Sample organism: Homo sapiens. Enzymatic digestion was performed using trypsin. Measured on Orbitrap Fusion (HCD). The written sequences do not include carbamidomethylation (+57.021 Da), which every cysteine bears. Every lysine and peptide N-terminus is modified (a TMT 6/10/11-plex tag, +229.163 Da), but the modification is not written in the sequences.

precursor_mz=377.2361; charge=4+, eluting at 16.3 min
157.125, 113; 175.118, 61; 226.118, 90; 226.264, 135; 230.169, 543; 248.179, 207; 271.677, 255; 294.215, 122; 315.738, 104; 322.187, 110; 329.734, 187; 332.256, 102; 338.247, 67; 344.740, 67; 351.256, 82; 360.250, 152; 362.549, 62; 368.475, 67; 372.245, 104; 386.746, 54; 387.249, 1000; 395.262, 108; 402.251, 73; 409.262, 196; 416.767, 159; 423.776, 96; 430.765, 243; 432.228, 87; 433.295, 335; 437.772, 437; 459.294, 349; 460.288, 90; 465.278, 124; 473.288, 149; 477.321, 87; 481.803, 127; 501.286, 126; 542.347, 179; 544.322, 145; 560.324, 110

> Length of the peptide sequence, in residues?
8 amino acid residues.

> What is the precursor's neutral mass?
1504.915 Da, from (m/z − 1.00728) × 4.

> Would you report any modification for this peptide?
No reportable modification.

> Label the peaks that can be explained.
  433.30 y2
  294.22 b1++
  344.74 b2++
  409.26 b3++
  437.77 b4++
  473.29 b5++
  544.32 y3-NH3
  230.17 tag ion

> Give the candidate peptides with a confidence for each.
KTEGAQGK
Confidence: near certain

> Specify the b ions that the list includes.
b1, b2, b3, b4 and b5.

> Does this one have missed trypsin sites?
Missed after K1; count 1.

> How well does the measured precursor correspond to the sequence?
Theoretical m/z 377.2368; mass error -1.9 ppm.

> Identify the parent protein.
Ribosome-binding protein 1 (RRBP1, Q9P2E9), residues 521 to 528.